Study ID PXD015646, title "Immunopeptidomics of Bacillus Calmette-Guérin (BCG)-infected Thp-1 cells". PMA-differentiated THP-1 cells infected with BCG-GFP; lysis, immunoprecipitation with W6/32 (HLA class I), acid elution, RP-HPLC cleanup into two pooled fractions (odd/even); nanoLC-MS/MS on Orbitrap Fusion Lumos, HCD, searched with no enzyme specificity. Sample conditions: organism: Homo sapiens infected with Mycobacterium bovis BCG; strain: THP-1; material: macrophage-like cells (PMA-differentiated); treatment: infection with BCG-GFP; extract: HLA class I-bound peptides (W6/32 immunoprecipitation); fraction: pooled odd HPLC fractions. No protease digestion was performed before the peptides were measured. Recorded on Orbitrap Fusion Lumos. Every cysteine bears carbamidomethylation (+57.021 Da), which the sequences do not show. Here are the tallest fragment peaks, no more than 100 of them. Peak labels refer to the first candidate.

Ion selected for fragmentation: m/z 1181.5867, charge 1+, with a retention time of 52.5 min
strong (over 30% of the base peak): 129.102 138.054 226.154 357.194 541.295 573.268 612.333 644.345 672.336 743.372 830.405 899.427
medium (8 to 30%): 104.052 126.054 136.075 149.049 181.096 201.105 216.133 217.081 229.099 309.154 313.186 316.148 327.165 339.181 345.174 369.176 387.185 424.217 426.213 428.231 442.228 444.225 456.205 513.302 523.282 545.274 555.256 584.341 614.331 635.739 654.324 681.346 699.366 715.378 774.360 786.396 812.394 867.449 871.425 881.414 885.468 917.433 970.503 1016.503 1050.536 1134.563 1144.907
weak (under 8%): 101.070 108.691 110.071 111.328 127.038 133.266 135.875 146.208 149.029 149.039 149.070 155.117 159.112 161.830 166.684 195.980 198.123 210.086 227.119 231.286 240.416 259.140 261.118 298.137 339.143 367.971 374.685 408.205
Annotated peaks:
1050.536: y10
229.099: b2 +MP
357.194: b3 +K
444.225: b4 +S
573.268: b5 +E
672.336: b6 +V
743.372: b7 +A
830.405: b8 +S
917.433: b9 +S
1016.503: b10 +V
555.256: b5-H2O
654.324: b6-H2O
812.394: b8-H2O
899.427: b9-H2O
201.105: a2
545.274: a5
715.378: a7
298.137: int. SEV-H2O
313.186: int. PKS
316.148: int. SEV
327.165: int. KSE-H2O
345.174: int. KSE
387.185: int. SEVA
442.228: int. PKSE
541.295: int. PKSEV
612.333: int. PKSEVA
104.052: imm M
Proposed peptide: MPKSEVASSVF
Match confidence: 0.99
Modifications: none
Formula: C52H84N12O17S
Theoretical neutral mass: 1180.5798 Da
Matched intensity: 52%
Protein: Oxysterol-binding protein-related protein 11 (OSBPL11, Q9BXB4)
Measured neutral mass: 1180.579 Da
Order not shown by the fragments: none